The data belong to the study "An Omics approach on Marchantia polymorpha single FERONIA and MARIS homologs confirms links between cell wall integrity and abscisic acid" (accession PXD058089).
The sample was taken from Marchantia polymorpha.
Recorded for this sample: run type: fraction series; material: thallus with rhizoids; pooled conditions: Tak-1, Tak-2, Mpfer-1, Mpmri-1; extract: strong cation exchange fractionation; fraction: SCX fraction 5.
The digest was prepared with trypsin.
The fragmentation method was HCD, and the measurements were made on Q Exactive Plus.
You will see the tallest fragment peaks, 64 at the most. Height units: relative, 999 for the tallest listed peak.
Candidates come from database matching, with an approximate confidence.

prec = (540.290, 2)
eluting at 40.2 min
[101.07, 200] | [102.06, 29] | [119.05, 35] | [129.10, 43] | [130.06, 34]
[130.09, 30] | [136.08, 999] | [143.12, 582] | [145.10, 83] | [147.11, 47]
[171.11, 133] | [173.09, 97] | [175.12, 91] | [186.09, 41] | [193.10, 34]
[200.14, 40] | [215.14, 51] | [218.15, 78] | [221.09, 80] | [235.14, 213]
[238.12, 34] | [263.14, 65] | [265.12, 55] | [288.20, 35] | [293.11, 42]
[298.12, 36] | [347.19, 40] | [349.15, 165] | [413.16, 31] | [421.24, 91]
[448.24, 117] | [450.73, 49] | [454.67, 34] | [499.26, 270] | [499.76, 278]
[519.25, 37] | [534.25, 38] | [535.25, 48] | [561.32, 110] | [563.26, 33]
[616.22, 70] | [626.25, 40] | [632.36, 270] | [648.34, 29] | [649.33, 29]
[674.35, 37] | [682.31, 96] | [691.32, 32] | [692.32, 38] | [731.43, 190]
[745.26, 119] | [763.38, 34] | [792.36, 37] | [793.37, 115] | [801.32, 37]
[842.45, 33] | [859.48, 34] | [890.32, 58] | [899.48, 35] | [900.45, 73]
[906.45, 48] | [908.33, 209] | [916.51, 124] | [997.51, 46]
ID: YGQVALTEAK (almost certain, 99%)
Modified residues: none
Calculated mass: 1078.5659 Da
Explained intensity: 44%
Bonds covered: 9 of 9
Measured neutral mass: 1078.565 Da
Labelled peaks:
101.07	Imm-Q
102.06	Imm-E
129.10	y1-H2O+
130.09	y1-NH3+
136.08	Imm-Y
147.11	y1+
193.10	a2+
200.14	y2-H2O+
218.15	y2+
221.09	b2+
347.19	y3+
349.15	b3+
421.24	y8-H2O++
448.24	y4+
561.32	y5+
632.36	y6+
731.43	y7+
842.45	y8-NH3+
859.48	y8+
899.48	y9-NH3+
916.51	y9+